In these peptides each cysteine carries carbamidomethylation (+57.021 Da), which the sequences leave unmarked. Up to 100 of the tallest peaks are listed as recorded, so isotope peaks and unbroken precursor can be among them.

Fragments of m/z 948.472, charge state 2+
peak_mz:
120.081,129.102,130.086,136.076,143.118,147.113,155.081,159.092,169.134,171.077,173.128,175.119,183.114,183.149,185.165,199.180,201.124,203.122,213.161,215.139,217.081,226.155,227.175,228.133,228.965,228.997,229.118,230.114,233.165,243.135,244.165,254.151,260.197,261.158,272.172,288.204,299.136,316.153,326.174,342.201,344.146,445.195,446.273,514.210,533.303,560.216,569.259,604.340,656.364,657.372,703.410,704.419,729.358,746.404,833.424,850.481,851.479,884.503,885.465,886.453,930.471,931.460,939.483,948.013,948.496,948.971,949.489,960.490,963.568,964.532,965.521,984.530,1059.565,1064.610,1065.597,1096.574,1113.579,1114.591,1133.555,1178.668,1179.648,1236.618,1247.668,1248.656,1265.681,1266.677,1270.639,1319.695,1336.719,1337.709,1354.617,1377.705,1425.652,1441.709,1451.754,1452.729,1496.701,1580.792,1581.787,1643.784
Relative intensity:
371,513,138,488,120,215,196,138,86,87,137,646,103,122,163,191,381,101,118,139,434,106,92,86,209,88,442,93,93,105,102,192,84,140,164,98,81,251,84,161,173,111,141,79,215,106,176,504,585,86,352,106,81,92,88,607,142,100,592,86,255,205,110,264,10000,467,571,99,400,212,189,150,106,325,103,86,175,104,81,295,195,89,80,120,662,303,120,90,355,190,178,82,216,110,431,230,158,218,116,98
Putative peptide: unassigned

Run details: Conditions of this sample: organism: Metallosphaera javensis and Candidatus Micrarchaeota ARM-1; material: whole cells; treatment: co-culture with symbiont ARM-1. Enzyme: trypsin. Mass spectrometer: Orbitrap Exploris 480. Fragmentation method: HCD.